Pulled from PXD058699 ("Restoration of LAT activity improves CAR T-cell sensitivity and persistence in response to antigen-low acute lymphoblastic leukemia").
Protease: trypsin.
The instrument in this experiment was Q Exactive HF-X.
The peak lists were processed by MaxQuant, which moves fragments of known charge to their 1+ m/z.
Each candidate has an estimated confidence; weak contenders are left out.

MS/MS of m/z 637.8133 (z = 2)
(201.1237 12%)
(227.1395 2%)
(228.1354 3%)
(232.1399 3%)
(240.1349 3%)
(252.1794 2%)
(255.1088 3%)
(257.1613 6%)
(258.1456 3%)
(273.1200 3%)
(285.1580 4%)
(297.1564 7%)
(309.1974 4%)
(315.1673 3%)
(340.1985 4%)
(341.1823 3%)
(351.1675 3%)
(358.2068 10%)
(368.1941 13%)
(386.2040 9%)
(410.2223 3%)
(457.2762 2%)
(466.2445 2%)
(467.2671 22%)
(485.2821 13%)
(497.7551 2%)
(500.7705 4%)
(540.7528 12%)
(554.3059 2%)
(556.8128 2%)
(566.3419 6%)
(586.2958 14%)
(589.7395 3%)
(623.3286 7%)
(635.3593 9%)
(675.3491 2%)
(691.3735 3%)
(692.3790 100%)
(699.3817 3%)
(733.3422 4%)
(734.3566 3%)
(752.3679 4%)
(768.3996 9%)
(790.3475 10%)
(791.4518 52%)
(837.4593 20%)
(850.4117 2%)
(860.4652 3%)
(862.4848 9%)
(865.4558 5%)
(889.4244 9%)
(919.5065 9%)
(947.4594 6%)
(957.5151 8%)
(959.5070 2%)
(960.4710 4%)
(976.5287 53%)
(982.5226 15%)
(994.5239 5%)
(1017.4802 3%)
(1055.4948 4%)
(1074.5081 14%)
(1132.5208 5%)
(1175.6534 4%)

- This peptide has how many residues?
  Length: 14 residues.

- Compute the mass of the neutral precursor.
  1273.612 Da. Working: subtract the proton mass 1.00728 from the m/z, then multiply by 2.

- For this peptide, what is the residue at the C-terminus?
  R, arginine.

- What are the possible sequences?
  SLGGAVGS[Phospho]VASGAR[Label:13C(6)] (near certain)

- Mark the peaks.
  m/z 201.1237: b_2
m/z 228.1354: int(LGG)
m/z 240.1349: b_3-H2O
m/z 252.1794: y_2
m/z 258.1456: b_3
m/z 285.1580: int(GGAV)
m/z 297.1564: b_4-H2O
m/z 309.1974: y_3
m/z 315.1673: b_4
m/z 358.2068: a_5
m/z 368.1941: b_5-H2O
m/z 386.2040: b_5
m/z 467.2671: y_5
m/z 566.3419: y_6
m/z 635.3593: y_7-H3PO4
m/z 692.3790: y_8-H3PO4
m/z 733.3422: y_7
m/z 790.3475: y_8
m/z 791.4518: y_9-H3PO4
m/z 862.4848: y_10-H3PO4
m/z 889.4244: y_9
m/z 919.5065: y_11-H3PO4
m/z 960.4710: y_10
m/z 976.5287: y_12-H3PO4
m/z 1017.4802: y_11
m/z 1074.5081: y_12

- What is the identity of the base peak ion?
  That's y_8-H3PO4 at m/z 692.3790, in other words the last 8 residues (GSVASGAR), charge 1+ after loss of phosphoric acid.

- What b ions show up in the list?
  b2, b3, b4 and b5.